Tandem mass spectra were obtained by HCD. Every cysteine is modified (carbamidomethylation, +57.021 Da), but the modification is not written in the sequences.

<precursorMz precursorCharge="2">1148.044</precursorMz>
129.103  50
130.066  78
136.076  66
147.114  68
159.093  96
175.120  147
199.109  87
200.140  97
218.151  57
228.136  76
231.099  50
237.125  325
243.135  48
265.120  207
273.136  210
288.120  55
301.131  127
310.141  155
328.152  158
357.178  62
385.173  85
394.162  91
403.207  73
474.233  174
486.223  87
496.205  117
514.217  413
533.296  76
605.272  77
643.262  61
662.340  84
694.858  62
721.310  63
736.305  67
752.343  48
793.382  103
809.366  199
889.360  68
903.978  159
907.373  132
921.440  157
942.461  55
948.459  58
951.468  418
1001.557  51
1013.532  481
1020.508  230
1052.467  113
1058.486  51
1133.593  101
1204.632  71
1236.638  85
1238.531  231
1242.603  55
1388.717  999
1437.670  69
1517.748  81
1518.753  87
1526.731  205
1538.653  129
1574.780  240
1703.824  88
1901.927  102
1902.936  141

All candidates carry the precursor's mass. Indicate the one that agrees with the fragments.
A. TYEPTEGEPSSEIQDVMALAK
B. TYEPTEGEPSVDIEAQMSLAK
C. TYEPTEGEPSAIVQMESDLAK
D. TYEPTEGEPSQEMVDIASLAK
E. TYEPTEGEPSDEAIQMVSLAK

TYEPTEGEPSAIVQMESDLAK, choice C. b and y ions matched: 14 for A, 14 for B, 20 for C, 14 for D and 14 for E.

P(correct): 99%
Assignments: y(13) 1388.717; y(18)(2+) 951.468; internal PTEGE 514.217; a(2) 237.125; y(15) 1574.780; y(9) 1020.508; b(2) 265.120; internal EPT 328.152; y(8) 921.440; internal EPT-H2O 310.141; y(18) iso1 1902.936; b(8) 907.373; y(7) 793.382; y(18) 1901.927; y(10) 1133.593; y(2)-H2O 200.140; b(3) 394.162; y(16) 1703.824; y(14) iso1 1518.753; internal PT 199.109; internal PTEG 385.173; y(6) 662.340; y(14) 1517.748; y(5) 533.296; internal VQ 228.136; y(11) 1204.632; y(1) 147.114; b(8)-H2O 889.360; Y immonium 136.076; b(6) 721.310; y(13)(2+) 694.858; y(2) 218.151; internal TEG 288.120; y(18)-H2O(2+) 942.461; y(1)-H2O 129.103; internal TE 231.099